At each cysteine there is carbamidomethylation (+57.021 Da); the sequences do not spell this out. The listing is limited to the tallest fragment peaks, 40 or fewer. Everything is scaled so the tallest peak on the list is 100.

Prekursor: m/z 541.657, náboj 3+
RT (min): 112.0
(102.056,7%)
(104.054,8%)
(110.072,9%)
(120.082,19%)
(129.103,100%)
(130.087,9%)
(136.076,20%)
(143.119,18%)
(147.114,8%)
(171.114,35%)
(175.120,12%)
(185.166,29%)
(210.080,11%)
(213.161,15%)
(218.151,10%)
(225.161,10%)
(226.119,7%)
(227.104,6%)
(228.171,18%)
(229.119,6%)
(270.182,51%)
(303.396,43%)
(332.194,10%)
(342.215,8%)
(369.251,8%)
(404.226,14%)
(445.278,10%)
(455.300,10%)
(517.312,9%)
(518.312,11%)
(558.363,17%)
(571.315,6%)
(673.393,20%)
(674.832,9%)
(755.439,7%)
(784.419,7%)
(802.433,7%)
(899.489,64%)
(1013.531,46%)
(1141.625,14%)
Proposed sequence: LGVLVKNPEDLLNAK, 99%
Elemental formula: C73H127N19O22 | Calculated monoisotopic mass: 1621.9403 Da | Matched intensity: 75% | Bond coverage: 13 of 14 | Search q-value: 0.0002 | Measured neutral mass: 1621.949 Da | Order not fixed by the main ion series: L4-V5
Ion assignments:
(102.056,7%) (immonium E)
(104.054,8%) (?)
(110.072,9%) (?)
(120.082,19%) (?)
(129.103,100%) (y1-H2O)
(130.087,9%) (y1-NH3)
(136.076,20%) (?)
(143.119,18%) (a2)
(147.114,8%) (y1)
(171.114,35%) (b2)
(175.120,12%) (?)
(185.166,29%) (internal VL-CO)
(210.080,11%) (?)
(213.161,15%) (internal VL)
(218.151,10%) (y2)
(225.161,10%) (?)
(226.119,7%) (?)
(227.104,6%) (internal PE)
(228.171,18%) (internal VK)
(229.119,6%) (internal DL)
(270.182,51%) (b3)
(303.396,43%) (?)
(332.194,10%) (y3)
(342.215,8%) (internal VKN)
(369.251,8%) (internal GVLV)
(404.226,14%) (?)
(445.278,10%) (y4)
(455.300,10%) (internal LVKN)
(517.312,9%) (?)
(518.312,11%) (?)
(558.363,17%) (y5)
(571.315,6%) (y10²⁺)
(673.393,20%) (y6)
(674.832,9%) (?)
(755.439,7%) (y14²⁺)
(784.419,7%) (y7-H2O)
(802.433,7%) (y7)
(899.489,64%) (y8)
(1013.531,46%) (y9)
(1141.625,14%) (y10)

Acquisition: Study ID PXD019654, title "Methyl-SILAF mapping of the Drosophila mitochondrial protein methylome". The sample is from Drosophila melanogaster. Cleaved with trypsin. Fragment ions were generated by HCD.